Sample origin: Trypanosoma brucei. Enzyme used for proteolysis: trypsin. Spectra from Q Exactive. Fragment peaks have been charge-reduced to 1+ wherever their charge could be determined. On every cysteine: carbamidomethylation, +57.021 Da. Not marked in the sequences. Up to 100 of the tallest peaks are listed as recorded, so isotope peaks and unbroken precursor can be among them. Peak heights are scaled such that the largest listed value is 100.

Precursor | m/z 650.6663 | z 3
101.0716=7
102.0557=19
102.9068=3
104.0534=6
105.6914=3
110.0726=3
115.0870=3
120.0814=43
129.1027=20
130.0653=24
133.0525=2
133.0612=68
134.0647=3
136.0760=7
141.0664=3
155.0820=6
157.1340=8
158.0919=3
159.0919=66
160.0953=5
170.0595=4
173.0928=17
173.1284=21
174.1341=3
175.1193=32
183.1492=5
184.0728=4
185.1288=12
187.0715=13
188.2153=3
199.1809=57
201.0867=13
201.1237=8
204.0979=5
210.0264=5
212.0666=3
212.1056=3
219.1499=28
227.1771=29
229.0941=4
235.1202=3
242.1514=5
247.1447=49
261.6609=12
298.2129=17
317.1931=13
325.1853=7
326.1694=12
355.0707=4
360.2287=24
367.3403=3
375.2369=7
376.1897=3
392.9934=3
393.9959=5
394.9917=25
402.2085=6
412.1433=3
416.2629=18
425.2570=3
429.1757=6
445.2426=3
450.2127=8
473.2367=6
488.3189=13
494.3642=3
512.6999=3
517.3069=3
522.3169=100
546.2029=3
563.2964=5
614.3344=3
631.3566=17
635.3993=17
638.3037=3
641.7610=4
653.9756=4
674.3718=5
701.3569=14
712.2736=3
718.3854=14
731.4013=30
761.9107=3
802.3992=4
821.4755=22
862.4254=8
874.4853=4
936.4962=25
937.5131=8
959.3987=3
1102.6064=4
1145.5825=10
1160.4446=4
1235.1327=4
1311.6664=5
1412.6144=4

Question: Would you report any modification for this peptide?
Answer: No, there is none to report.

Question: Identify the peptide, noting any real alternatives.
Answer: AENNPLDFIDWLPHLR (near certain, 99%)

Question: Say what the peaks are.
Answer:
  102.0557 immonium E
  110.0726 immonium H
  120.0814 immonium F
  158.0919 y1-NH3
  159.0919 immonium W
  160.0953 immonium W isotope
  173.0928 a2
  175.1193 y1
  201.0867 b2
  261.6609 y4²⁺
  325.1853 NPL internal
  326.1694 PLD internal
  412.1433 b4-NH3
  425.2570 y3
  429.1757 b4
  473.2367 PLDF internal
  522.3169 y4
  635.3993 y5
  821.4755 y6
  936.4962 y7
  1311.6664 y10

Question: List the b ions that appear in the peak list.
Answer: b2 and b4.

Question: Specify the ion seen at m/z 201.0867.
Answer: The signal at m/z 201.0867 is annotated b2: the first 2 residues (AE), charge 1+.